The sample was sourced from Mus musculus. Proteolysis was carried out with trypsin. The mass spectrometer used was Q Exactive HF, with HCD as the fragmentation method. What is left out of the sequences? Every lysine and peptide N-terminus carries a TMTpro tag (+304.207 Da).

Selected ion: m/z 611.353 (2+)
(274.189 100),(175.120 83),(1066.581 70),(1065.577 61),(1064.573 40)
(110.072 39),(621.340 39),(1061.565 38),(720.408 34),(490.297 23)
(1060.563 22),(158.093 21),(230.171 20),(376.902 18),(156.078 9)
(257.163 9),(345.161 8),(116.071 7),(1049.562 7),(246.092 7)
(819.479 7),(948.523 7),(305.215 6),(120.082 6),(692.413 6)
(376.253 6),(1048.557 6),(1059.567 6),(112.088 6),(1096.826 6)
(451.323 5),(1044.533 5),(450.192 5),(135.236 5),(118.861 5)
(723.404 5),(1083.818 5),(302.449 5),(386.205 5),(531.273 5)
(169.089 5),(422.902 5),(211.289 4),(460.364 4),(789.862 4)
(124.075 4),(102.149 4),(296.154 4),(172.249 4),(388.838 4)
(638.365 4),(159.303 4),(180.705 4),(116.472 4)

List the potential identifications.
ANMVVEVR [firm]

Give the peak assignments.
112.088 [immonium R-NH3], 158.093 [y1-NH3+], 175.120 [y1+], 246.092 [internal NM], 257.163 [y2-NH3+], 274.189 [y2+], 305.215 [whole tag], 345.161 [internal NMV], 376.253 [b1+], 386.205 [y3-NH3+], 490.297 [b2+], 621.340 [b3+], 692.413 [a4+], 720.408 [b4+], 819.479 [b5+], 948.523 [b6+]

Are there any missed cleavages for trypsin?
No site was missed.